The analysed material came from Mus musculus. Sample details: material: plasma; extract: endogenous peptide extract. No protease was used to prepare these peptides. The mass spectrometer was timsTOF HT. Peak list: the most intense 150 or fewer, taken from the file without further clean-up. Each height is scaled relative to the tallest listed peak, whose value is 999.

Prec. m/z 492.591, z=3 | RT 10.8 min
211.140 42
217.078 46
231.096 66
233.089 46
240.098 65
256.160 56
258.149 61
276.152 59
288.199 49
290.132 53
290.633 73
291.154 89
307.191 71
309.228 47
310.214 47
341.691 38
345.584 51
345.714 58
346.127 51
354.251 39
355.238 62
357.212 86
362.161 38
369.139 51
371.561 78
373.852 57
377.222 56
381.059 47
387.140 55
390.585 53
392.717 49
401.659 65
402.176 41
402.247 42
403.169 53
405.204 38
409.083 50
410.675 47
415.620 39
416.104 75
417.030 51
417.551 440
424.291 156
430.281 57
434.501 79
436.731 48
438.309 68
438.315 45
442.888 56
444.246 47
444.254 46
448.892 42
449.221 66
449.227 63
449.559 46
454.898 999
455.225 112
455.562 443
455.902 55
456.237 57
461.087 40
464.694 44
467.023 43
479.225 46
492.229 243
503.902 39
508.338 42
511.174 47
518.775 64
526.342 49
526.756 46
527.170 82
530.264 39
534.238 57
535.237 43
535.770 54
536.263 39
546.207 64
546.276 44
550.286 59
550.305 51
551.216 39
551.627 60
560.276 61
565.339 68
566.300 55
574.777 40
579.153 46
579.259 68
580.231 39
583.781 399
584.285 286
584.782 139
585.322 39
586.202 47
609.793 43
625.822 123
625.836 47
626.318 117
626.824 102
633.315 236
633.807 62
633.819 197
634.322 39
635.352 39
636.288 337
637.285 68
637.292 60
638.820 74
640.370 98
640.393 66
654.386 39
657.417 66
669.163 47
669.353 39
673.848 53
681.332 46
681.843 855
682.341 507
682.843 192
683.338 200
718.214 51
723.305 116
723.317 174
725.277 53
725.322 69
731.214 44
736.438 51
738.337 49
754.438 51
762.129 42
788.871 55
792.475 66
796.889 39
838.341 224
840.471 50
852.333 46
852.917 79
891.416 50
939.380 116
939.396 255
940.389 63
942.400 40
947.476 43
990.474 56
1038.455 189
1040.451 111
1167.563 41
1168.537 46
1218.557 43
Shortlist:
1. LPVKVTDSGSSEEK (confidence 0.99)
Mods: none; Cleavages seen: 11 of 13; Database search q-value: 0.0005; Protein: Osteopontin (Spp1, P10923); Protein positions: 17-30; Species: Mus musculus; Measured neutral mass: 1474.751 Da; Order not shown by the fragments: E13-K14
Annotated peaks: {"276.152": "y2+", "405.204": "y3+", "579.259": "y5+", "290.132": "y5++", "636.288": "y6+", "723.317": "y7+", "362.161": "y7++", "838.341": "y8+", "939.396": "y9+", "1038.455": "y10+", "583.781": "y11++", "633.315": "y12++", "681.843": "y13++", "454.898": "y13+++", "211.140": "b2+", "310.214": "b3+", "438.309": "b4+", "377.222": "b7++", "840.471": "b8+", "258.149": "y2-H2O+", "410.675": "y8-H2O++", "574.777": "y11-H2O++", "736.438": "b7-NH3+", "346.127": "internal SEE", "424.291": "internal PVKV", "444.246": "internal KVTD", "640.370": "internal PVKVTD", "584.285": "y11++ iso1", "584.782": "y11++ iso2", "633.819": "y12++ iso1", "634.322": "y12++ iso2", "637.285": "y6+ iso1", "637.292": "y6+ iso1", "682.341": "y13++ iso1", "682.843": "y13++ iso2"}